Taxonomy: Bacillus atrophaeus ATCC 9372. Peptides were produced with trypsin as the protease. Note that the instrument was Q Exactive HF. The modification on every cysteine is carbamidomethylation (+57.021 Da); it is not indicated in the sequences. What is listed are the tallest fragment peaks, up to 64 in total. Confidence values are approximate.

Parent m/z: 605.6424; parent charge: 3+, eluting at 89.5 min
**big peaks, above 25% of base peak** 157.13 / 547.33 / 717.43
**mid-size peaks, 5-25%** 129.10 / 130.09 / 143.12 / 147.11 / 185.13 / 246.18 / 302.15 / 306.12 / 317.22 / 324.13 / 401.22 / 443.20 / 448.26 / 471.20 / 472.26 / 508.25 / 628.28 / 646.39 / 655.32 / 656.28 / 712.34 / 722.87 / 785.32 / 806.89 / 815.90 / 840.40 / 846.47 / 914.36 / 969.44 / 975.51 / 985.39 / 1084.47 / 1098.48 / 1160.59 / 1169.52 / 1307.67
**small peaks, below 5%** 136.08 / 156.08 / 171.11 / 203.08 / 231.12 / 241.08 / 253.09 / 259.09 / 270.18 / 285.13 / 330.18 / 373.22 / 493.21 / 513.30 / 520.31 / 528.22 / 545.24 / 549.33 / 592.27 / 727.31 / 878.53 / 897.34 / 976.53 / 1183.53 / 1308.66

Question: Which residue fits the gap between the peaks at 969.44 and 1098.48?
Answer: The peaks are 129.04 apart, matching glutamate (E) with residue mass 129.04.

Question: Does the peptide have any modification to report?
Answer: No, there is none to report.

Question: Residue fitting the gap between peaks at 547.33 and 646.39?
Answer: That is a gap of 99.06, so it matches valine (V) (residue mass 99.07).

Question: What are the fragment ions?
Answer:
mz,ion
147.11,y1
246.18,y2
317.22,y3
448.26,y4
547.33,y5
646.39,y6
717.43,y7
846.47,y8
975.51,y9
1160.59,y11
1307.67,y12
722.87,y13²⁺
815.90,y15²⁺
185.13,b2
508.25,b5
655.32,b6
712.34,b7
840.40,b8
969.44,b9
1098.48,b10
1169.52,b11
129.10,y1-H2O
130.09,y1-NH3
806.89,y15-H2O²⁺
157.13,a2
143.12,internal AV-CO
171.11,internal AV
203.08,internal MA
231.12,internal VM
241.08,internal EE-H2O
253.09,internal DH
259.09,internal EE
270.18,internal AVV
285.13,internal HF
302.15,internal VMA
324.13,internal ADH
330.18,internal VVM
401.22,internal AVVM
471.20,internal ADHF

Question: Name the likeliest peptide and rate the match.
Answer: AIADHFGQEEAVVMAVK, probability 0.99